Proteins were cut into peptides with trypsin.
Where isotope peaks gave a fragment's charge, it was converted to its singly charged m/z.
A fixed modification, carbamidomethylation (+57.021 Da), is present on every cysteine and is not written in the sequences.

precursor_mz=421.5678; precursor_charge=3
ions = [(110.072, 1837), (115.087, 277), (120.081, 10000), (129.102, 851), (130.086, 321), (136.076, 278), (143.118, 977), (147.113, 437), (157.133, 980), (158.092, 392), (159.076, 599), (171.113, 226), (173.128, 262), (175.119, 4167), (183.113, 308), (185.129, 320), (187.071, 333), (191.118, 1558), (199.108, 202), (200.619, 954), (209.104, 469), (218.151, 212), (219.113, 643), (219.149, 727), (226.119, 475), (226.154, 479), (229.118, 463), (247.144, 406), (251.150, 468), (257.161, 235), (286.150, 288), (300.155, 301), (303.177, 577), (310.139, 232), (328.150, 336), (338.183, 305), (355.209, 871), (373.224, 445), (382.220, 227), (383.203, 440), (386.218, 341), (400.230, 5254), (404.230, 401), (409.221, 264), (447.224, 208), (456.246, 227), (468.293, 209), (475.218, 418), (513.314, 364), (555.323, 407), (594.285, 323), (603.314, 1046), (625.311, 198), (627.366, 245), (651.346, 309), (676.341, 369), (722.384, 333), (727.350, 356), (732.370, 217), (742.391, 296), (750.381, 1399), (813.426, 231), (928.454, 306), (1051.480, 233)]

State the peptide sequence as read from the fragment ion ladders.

Given a precursor m/z of 421.5678 and a charge of 3+, the neutral mass equals 1261.682 Da.

Here is the y series, read from the C-terminus and starting from water plus a proton (19.018):
y1 175.119: +156.101 = R
y2 303.177: +128.058 = Q
y3 400.230: +97.053 = P
y4 513.314: +113.084 = L/I
Beyond the last y ion, up to the whole peptide (MH+): 749.37 = a stretch of undetermined residues

Here is the b series, read from the N-terminus and starting from a proton (1.007):
b2 226.154: +225.147 = possibly K + P (order not shown)
b4 456.246: +230.092 = possibly E + T, or M + V (order not shown)
b5 603.314: +147.068 = F
b6 750.381: +147.067 = F

Reading, N- to C-terminus: [225.147][230.092]FFLPQR (unresolved stretches are given as masses). Leu and Ile weigh the same, so both are written L.

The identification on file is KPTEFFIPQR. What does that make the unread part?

KP weighs 225.148, for the gap of 225.147.
TE weighs 230.090, for the gap of 230.092.
Peptide mass: 1261.682 Da (calculated).

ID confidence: 99%
Peak annotations: 175.119 -> y1 +R; 303.177 -> y2 +Q; 400.230 -> y3 +P; 200.619 -> y3++; 513.314 -> y4 +I; 257.161 -> y4++; 404.230 -> y6++ +FF; 226.154 -> b2 +KP; 456.246 -> b4 +TE; 603.314 -> b5 +F; 750.381 -> b6 +F; 158.092 -> y1-NH3; 286.150 -> y2-NH3; 382.220 -> y3-H2O; 383.203 -> y3-NH3; 732.370 -> b6-H2O; 722.384 -> a6; 171.113 -> int(PT-CO); 199.108 -> int(PT); 226.119 -> int(PQ); 310.139 -> int(PTE-H2O); 328.150 -> int(PTE); 475.218 -> int(PTEF); 120.081 -> Imm-F